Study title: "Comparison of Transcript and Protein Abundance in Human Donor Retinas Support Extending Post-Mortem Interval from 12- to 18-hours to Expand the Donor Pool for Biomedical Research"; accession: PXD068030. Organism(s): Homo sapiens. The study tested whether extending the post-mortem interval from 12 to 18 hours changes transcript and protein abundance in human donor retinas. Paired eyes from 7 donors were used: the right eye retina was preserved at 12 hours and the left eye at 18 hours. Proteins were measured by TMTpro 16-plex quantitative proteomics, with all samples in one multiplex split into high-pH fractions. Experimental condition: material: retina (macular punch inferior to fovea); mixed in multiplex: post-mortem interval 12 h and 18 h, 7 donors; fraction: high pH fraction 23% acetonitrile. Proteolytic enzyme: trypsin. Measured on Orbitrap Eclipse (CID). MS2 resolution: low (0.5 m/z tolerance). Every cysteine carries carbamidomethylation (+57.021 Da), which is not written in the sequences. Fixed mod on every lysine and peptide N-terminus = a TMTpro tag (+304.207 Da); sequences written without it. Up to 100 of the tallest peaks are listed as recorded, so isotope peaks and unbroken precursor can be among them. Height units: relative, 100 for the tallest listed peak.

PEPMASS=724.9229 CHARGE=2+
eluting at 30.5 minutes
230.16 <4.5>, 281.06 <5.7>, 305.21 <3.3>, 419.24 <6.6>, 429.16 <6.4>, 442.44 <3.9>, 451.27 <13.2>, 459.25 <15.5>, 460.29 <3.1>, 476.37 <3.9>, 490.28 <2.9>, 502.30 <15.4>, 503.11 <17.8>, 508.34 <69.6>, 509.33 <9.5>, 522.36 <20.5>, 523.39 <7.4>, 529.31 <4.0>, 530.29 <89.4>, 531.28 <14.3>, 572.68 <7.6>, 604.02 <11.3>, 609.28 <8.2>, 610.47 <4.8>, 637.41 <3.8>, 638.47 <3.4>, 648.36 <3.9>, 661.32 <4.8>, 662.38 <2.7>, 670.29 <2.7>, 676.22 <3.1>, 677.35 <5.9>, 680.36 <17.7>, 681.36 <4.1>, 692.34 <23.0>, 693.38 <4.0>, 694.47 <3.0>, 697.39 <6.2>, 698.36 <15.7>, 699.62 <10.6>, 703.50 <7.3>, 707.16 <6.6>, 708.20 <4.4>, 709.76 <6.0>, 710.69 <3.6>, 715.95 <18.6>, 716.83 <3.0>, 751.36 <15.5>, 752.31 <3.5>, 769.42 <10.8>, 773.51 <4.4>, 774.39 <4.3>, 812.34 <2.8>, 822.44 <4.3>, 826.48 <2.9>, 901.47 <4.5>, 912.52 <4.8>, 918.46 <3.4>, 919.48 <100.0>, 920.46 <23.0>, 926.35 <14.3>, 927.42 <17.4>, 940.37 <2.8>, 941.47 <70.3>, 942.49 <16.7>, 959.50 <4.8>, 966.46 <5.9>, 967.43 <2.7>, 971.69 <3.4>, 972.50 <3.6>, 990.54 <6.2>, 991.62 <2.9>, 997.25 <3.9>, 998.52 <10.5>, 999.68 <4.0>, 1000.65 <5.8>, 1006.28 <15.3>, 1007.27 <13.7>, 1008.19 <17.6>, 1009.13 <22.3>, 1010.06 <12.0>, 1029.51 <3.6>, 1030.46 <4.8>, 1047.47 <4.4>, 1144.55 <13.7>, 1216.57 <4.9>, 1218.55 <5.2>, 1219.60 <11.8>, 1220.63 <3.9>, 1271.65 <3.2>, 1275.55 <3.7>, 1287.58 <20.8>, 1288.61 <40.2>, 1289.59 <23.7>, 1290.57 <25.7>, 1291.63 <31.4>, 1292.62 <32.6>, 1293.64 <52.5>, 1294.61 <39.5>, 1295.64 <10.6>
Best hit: PGAPAAGDGK (secure)
Mods: only the fixed ones; Formula: C51[13C]14H107N13[15N]4O19; Precursor mass error: +2.2 ppm; Explained intensity: 45%; Protein: Heterogeneous nuclear ribonucleoprotein U (HNRNPU, Q00839); Measured neutral mass: 1447.831 Da; Residues the ladder does not order: none
Matched peaks: 451.27 = y1, 508.34 = y2, 680.36 = y4, 751.36 = y5, 822.44 = y6, 919.48 = y7, 990.54 = y8, 1047.47 = y9, 459.25 = b2, 530.29 = b3, 698.36 = b5, 769.42 = b6, 826.48 = b7, 941.47 = b8, 998.52 = b9, 490.28 = y2-18, 901.47 = y7-18, 972.50 = y8-18, 1029.51 = y9-18, 609.28 = b4-18, 502.30 = a3, 715.95 = p-18(2+), 509.33 = y2 13C, 531.28 = b3 13C, 681.36 = y4 13C, 752.31 = y5 13C, 920.46 = y7 13C, 942.49 = b8 13C, 991.62 = y8 13C, 999.68 = b9 13C